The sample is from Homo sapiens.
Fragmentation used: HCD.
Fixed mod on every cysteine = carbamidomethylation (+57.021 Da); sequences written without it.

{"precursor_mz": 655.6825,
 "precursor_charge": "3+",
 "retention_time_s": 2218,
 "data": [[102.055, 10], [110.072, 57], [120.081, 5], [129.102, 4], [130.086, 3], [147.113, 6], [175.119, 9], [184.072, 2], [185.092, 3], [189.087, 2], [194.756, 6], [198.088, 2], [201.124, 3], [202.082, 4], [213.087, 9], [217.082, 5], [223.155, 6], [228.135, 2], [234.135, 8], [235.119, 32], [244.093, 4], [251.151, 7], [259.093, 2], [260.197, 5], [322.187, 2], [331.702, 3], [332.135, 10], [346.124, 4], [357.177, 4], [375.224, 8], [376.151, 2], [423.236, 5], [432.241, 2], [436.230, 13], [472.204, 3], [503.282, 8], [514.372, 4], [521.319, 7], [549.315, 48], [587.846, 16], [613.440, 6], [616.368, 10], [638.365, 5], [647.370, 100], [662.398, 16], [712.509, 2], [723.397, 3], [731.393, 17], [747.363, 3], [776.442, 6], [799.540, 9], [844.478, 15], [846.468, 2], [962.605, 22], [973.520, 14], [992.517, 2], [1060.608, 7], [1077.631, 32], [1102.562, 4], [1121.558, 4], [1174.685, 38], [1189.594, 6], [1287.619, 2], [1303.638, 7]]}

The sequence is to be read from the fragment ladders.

Precursor record: m/z 655.6825 | charge 3+ | neutral mass 1964.026 Da.

Series: y; read from: C-terminus; start: water plus a proton (19.018):
y1 147.113: +128.095 = K
y2 260.197: +113.084 = L/I
y3 375.224: +115.027 = D
y4 503.282: +128.058 = Q
y5 616.368: +113.086 = L/I
y6 731.393: +115.025 = D
y7 844.478: +113.085 = L/I
y8 973.520: +129.042 = E
y9 1102.562: +129.042 = E
y10 1189.594: +87.032 = S
y11 1303.638: +114.044 = N
End of the y ladder to MH+: 661.39 = a gap, not read here

b series (read from the N-terminus; start 1.007, a proton):
b2 251.151: +250.144 = a mass that would fit H + L/I
b3 322.187: +71.036 = A
b4 436.230: +114.043 = N
b5 549.315: +113.085 = L/I
b6 662.398: +113.083 = L/I
b7 776.442: +114.044 = N
b9 992.517: +216.075 = a mass that would fit D + T, or E + S
b10 1121.558: +129.041 = E

Result: [250.144 Da]ANLLNSEELDLQDLK, incomplete where a mass is shown. I and L are not distinguished.

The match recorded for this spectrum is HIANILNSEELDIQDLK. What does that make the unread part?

HI accounts for the 250.144 gap (calc. 250.143).
Total: 1964.021 Da calculated, 1964.026 Da from the precursor.

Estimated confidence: 0.99
Peak identities:
* 110.072 = immonium H
* 549.315 = b5
* 731.393 = y6
* 662.398 = b6
* 844.478 = y7
* 973.520 = y8
* 436.230 = b4
* 616.368 = y5
* 102.055 = immonium E
* 503.282 = y4
* 375.224 = y3
* 521.319 = a5
* 1303.638 = y11
* 251.151 = b2
* 776.442 = b7
* 223.155 = a2
* 147.113 = y1
* 1189.594 = y10
* 260.197 = y2
* 217.082 = internal SE
* 423.236 = b8-H2O 2+
* 1102.562 = y9
* 202.082 = internal NS
* 357.177 = internal DIQ
* 1121.558 = b10
* 129.102 = y1-H2O
* 244.093 = internal QD
* 346.124 = internal SEE
* 130.086 = y1-NH3
* 472.204 = internal DIQD
* 331.702 = b6 2+
* 184.072 = internal NS-H2O
* 228.135 = internal NI
* 259.093 = internal EE
* 432.241 = b8 2+
* 992.517 = b9
* 189.087 = internal SE-CO
* 322.187 = b3